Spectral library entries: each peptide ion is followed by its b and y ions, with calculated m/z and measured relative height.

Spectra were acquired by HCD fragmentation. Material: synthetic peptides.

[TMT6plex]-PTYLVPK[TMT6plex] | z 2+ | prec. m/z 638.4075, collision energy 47
• 803.486   6% <b5>
• 704.418   36% <b4>
• 591.334   71% <b3>
• 572.397   6% <y3>
• 473.328   100% <y2>
• 428.271   35% <b2>
• 376.276   62% <y1>
• 327.223   3% <b1>

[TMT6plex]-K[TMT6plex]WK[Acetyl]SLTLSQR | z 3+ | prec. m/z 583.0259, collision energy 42
• 1244.777   1% <b6>
• 1160.642   22% <y9>
• 1030.645   2% <b4>
• 974.563   16% <y8>
• 943.613   3% <b3>
• 804.457   43% <y7>
• 786.979   9% <b9(2+)>
• 722.950   8% <b8(2+)>
• 717.425   16% <y6>
• 679.434   11% <b7(2+)>
• 622.892   61% <b6(2+)>
• 604.341   30% <y5>
• 587.428   15% <b1>
• 572.368   52% <b5(2+)>
• 515.826   77% <b4(2+)>
• 503.294   17% <y4>
• 472.310   61% <b3(2+)>
• 390.210   21% <y3>
• 387.257   16% <b2(2+)>
• 303.178   14% <y2>
• 294.218   36% <b1(2+)>
• 175.119   100% <y1>

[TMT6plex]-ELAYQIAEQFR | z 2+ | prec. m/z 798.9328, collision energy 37
• 1275.678   7% <b9>
• 1238.653   43% <y10>
• 1147.620   20% <b8>
• 1125.569   39% <y9>
• 1054.532   31% <y8>
• 1018.577   20% <b7>
• 947.540   32% <b6>
• 891.468   18% <y7>
• 834.456   89% <b5>
• 763.410   18% <y6>
• 706.397   45% <b4>
• 650.326   20% <y5>
• 579.289   8% <y4>
• 543.334   75% <b3>
• 472.297   56% <b2>
• 450.246   40% <y3>
• 359.213   100% <b1>
• 322.187   11% <y2>
• 175.119   49% <y1>

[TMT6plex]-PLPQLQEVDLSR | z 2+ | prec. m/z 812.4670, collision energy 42
• 1297.711   3% <y11>
• 1249.699   3% <b9>
• 1184.627   19% <y10>
• 1087.574   2% <y9>
• 1035.604   4% <b7>
• 959.516   4% <y8>
• 906.561   4% <b6>
• 846.432   3% <y7>
• 778.502   8% <b5>
• 718.373   3% <y6>
• 665.418   20% <b4>
• 589.330   12% <y5>
• 537.360   2% <b3>
• 490.262   8% <y4>
• 440.307   62% <b2>
• 375.235   100% <y3>
• 327.223   12% <b1>
• 262.151   11% <y2>
• 175.119   49% <y1>

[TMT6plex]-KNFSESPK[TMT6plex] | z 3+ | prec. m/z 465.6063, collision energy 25
• 923.504   4% <y6>
• 922.483   8% <b6>
• 835.451   12% <b5>
• 776.435   8% <y5>
• 706.409   11% <b4>
• 689.403   24% <y4>
• 619.377   27% <b3>
• 560.361   38% <y3>
• 473.328   100% <y2>
• 472.308   47% <b2>
• 462.255   6% <y6(2+)>
• 461.745   8% <b6(2+)>
• 418.229   3% <b5(2+)>
• 388.721   1% <y5(2+)>
• 376.276   23% <y1>
• 353.708   8% <b4(2+)>
• 345.205   7% <y4(2+)>
• 310.192   6% <b3(2+)>
• 280.684   17% <y3(2+)>
• 237.168   41% <y2(2+)>
• 236.658   2% <b2(2+)>

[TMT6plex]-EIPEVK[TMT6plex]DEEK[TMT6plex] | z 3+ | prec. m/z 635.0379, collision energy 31
• 772.950   1% <y9(2+)>
• 716.408   4% <y8(2+)>
• 635.376   100% <b7(2+)>
• 634.361   1% <y3>
• 603.361   2% <y6(2+)>
• 472.297   2% <b2>
• 359.213   2% <b1>

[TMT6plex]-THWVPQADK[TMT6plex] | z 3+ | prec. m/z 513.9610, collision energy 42
• 787.451   21% <y5>
• 753.424   9% <b4>
• 690.398   14% <y4>
• 654.356   29% <b3>
• 562.340   50% <y3>
• 525.290   8% <b7(2+)>
• 491.303   19% <y2>
• 468.277   100% <b2>
• 394.229   12% <y5(2+)>
• 377.216   3% <b4(2+)>
• 376.276   70% <y1>
• 331.218   17% <b1>
• 327.682   19% <b3(2+)>
• 246.155   2% <y2(2+)>
• 234.642   5% <b2(2+)>

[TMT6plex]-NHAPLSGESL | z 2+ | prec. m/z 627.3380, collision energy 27
• 1035.542   9% <b8>
• 906.500   4% <b7>
• 849.478   6% <b6>
• 773.404   5% <y8>
• 762.446   21% <b5>
• 702.367   31% <y7>
• 561.791   78% <b9(2+)>
• 552.309   68% <b3>
• 518.275   100% <b8(2+)>
• 492.230   9% <y5>
• 481.272   17% <b2>
• 453.753   15% <b7(2+)>
• 425.243   18% <b6(2+)>
• 381.727   20% <b5(2+)>
• 348.177   3% <y3>
• 344.213   2% <b1>
• 219.134   17% <y2>
• 132.102   3% <y1>

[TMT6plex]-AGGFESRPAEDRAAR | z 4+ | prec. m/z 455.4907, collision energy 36
• 778.393   3% <b6>
• 759.874   7% <y14(2+)>
• 751.881   10% <b12(2+)>
• 731.363   3% <y13(2+)>
• 691.361   32% <b5>
• 673.831   18% <b11(2+)>
• 616.317   28% <b10(2+)>
• 564.797   2% <y10(2+)>
• 562.319   33% <b4>
• 551.796   7% <b9(2+)>
• 548.948   5% <b14(3+)>
• 525.269   2% <b13(3+)>
• 516.277   2% <b8(2+)>
• 506.918   10% <y14(3+)>
• 501.590   5% <b12(3+)>
• 473.294   3% <y4>
• 467.751   13% <b7(2+)>
• 443.230   63% <y8(2+)>
• 415.250   55% <b3>
• 394.704   7% <y7(2+)>
• 376.867   78% <y10(3+)>
• 359.186   2% <y6(2+)>
• 358.229   8% <b2>
• 317.193   20% <y3>
• 301.207   7% <b1>
• 295.823   7% <y8(3+)>
• 294.664   100% <y5(2+)>
• 246.156   7% <y2>
• 237.151   58% <y4(2+)>
• 175.119   18% <y1>
• 120.081   38% <imm. F>

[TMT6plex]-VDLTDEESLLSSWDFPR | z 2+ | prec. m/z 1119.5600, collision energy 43
• 1465.696   5% <y12>
• 1344.710   4% <b10>
• 1231.625   5% <b9>
• 1207.611   7% <y10>
• 1120.579   3% <y9>
• 1118.542   13% <b8>
• 1031.509   12% <b7>
• 1007.495   5% <y8>
• 902.467   17% <b6>
• 894.410   7% <y7>
• 807.378   5% <y6>
• 773.424   34% <b5>
• 720.346   4% <y5>
• 658.397   10% <b4>
• 557.350   17% <b3>
• 534.267   6% <y4>
• 444.266   100% <b2>
• 419.240   90% <y3>
• 329.239   25% <b1>
• 272.172   30% <y2>
• 175.119   49% <y1>

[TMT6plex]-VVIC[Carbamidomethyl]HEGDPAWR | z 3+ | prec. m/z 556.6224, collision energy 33
• 967.438   7% <y8>
• 838.481   2% <b5>
• 830.379   21% <y7>
• 701.422   29% <b4>
• 654.334   7% <b10(2+)>
• 570.289   58% <b8(2+)>
• 564.238   3% <y9(2+)>
• 541.391   28% <b3>
• 529.288   100% <y4>
• 512.776   7% <b7(2+)>
• 484.265   26% <b6(2+)>
• 432.235   1% <y3>
• 428.307   17% <b2>
• 419.744   20% <b5(2+)>
• 361.198   2% <y2>
• 329.239   5% <b1>
• 175.119   12% <y1>

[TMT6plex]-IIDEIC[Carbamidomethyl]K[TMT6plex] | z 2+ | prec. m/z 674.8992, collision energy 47
• 1006.544   4% <y6>
• 893.460   8% <y5>
• 813.492   6% <b5>
• 778.433   12% <y4>
• 700.408   49% <b4>
• 649.390   13% <y3>
• 571.365   100% <b3>
• 536.306   44% <y2>
• 456.338   21% <b2>
• 376.276   31% <y1>
• 343.254   94% <b1>

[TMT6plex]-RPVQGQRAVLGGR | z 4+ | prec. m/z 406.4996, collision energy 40
• 895.531   7% <b6>
• 619.360   38% <y12(2+)>
• 572.352   58% <y6>
• 570.833   18% <y11(2+)>
• 521.299   48% <y10(2+)>
• 501.314   50% <y5>
• 464.619   9% <b11(3+)>
• 457.270   67% <y9(2+)>
• 448.269   49% <b6(2+)>
• 407.917   10% <b9(3+)>
• 386.271   10% <b1>
• 384.240   27% <b5(2+)>
• 374.895   7% <b8(3+)>
• 364.730   8% <y7(2+)>
• 355.729   20% <b4(2+)>
• 351.216   32% <b7(3+)>
• 291.700   6% <b3(2+)>
• 289.162   100% <y3>
• 232.140   5% <y2>
• 193.639   16% <b1(2+)>
• 175.119   93% <y1>

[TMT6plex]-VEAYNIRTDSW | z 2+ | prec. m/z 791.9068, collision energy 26
• 1254.575   15% <y10>
• 1125.532   9% <y9>
• 1054.495   4% <y8>
• 919.509   6% <b6>
• 891.432   3% <y7>
• 806.425   10% <b5>
• 777.389   5% <y6>
• 692.382   6% <b4>
• 689.862   13% <b10(2+)>
• 664.305   2% <y5>
• 646.346   100% <b9(2+)>
• 588.832   3% <b8(2+)>
• 538.309   10% <b7(2+)>
• 529.318   6% <b3>
• 458.281   12% <b2>
• 329.239   13% <b1>
• 292.129   4% <y2>
• 205.097   3% <y1>